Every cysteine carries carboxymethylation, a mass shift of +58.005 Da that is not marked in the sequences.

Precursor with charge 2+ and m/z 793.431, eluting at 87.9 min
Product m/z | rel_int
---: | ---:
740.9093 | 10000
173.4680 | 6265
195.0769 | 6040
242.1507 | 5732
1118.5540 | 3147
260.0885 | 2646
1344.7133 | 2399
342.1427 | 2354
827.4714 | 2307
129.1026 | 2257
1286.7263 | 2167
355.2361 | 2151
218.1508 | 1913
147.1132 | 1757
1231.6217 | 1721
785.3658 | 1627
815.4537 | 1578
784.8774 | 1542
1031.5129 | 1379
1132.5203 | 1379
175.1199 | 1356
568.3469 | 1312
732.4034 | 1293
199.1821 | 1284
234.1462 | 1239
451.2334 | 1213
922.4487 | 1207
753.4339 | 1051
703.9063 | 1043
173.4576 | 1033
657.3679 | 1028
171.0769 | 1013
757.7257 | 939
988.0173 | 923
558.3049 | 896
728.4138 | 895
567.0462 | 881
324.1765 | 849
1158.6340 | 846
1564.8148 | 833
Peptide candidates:
1. IQIISTDSAVASPQR, 0.99
Mods: none | Bond coverage: 8 of 14 | From protein: Nuclear receptor subfamily 2 group C member 2 (NR2C2, P49116) | Neutral mass: 1584.847 Da
Peaks accounted for: 175.1199 (y1), 558.3049 (y5), 657.3679 (y6), 728.4138 (y7), 1031.5129 (y10), 1118.5540 (y11), 1231.6217 (y12), 1344.7133 (y13), 242.1507 (b2), 355.2361 (b3)

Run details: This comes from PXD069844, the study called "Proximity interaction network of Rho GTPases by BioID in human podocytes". The sample under study is from Homo sapiens. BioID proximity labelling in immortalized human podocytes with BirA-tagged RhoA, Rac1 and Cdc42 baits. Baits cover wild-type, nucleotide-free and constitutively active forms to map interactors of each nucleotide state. Recorded for this sample: material: immortalized podocytes, streptavidin pulldown; treatment: BioID bait Rac1; genotype: wild type. The proteins underwent trypsin digestion. The measurements were made on Orbitrap Fusion.